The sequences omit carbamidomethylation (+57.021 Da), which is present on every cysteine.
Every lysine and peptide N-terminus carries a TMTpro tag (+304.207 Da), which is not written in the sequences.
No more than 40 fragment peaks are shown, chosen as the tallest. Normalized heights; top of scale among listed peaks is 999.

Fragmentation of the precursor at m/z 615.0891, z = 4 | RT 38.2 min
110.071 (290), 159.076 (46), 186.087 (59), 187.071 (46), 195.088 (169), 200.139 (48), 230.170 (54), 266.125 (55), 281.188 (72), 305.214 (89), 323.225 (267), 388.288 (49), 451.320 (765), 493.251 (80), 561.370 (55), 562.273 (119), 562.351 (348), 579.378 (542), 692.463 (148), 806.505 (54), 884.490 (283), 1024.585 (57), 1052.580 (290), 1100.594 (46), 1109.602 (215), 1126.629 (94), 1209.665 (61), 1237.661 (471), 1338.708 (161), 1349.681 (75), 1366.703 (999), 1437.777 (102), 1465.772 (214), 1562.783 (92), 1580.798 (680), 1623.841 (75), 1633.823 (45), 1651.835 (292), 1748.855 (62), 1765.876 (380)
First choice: HGAGGISPAGQEVDANLQK 99%
Mods: only the fixed ones; Chemical formula: C93[13C]14H175N27[15N]4O34; Error: +0.2 ppm; Intensity explained: 87%; Bonds covered: 11 of 18; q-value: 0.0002; Taxon: Rattus norvegicus; Measured neutral mass: 2456.327 Da
Interpreted peaks:
- Imm-H, 110.071
- internal DA-CO, 159.076
- internal GQ, 186.087
- internal DA, 187.071
- intact tag, 305.214
- y1+, 451.320
- y2-H2O+, 561.370
- y2-NH3+, 562.351
- y2+, 579.378
- y3+, 692.463
- y4+, 806.505
- b7+, 884.490
- a9+, 1024.585
- b9+, 1052.580
- b10+, 1109.602
- a11+, 1209.665
- b11+, 1237.661
- a12+, 1338.708
- b12-NH3+, 1349.681
- b12+, 1366.703
- a13+, 1437.777
- b13+, 1465.772
- b14-H2O+, 1562.783
- b14+, 1580.798
- a15+, 1623.841
- b15-H2O+, 1633.823
- b15+, 1651.835
- b16-NH3+, 1748.855
- b16+, 1765.876

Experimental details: Taxonomy: Rattus norvegicus. Recorded for this sample: material: hippocampus; time: young adult (8 weeks old at start); tmt mix: ethanol gavage and water gavage rats; fraction: 22. Proteolytic enzyme: trypsin. Tandem mass spectra were obtained on Q Exactive HF.